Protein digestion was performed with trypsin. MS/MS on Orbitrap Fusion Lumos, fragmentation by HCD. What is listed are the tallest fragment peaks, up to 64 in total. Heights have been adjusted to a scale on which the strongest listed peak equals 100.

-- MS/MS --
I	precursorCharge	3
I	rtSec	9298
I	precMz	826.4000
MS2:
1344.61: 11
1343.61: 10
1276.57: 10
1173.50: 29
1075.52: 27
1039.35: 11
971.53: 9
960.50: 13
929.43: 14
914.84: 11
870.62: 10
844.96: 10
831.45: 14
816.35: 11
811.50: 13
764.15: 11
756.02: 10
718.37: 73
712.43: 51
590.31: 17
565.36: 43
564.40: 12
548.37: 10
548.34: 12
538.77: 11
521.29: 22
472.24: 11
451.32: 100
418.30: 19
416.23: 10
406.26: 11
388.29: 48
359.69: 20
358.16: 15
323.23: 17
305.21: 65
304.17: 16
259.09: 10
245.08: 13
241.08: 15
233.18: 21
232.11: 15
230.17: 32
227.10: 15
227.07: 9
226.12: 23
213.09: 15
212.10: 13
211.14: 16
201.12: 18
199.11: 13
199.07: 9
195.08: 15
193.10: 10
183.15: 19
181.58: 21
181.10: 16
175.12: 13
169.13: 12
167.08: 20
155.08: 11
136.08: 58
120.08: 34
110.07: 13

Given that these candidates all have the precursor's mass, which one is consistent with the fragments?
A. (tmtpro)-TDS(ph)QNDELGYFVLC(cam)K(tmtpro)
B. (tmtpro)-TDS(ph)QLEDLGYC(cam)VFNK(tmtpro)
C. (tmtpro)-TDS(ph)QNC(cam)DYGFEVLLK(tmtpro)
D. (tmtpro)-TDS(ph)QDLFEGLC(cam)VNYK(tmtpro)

Choice B, (tmtpro)-TDS(ph)QLEDLGYC(cam)VFNK(tmtpro). Matched ions (b and y): 4 for A, 11 for B, 5 for C and 4 for D.

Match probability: 99%
Annotated peaks:
mz,ion
451.32,y1
565.36,y2
712.43,y3
811.50,y4
971.53,y5
406.26,b1
521.29,b2
816.35,b4
929.43,b5
1173.50,b7
1343.61,b9
548.34,y2-NH3
590.31,b3-H3PO4
718.37,b4-H3PO4
831.45,b5-H3PO4
960.50,b6-H3PO4
1075.52,b7-H3PO4
227.07,int(ED-H2O)
245.08,int(ED)
358.16,int(LED)
120.08,imm. F
136.08,imm. Y
305.21,tag ion
1344.61,b9 iso1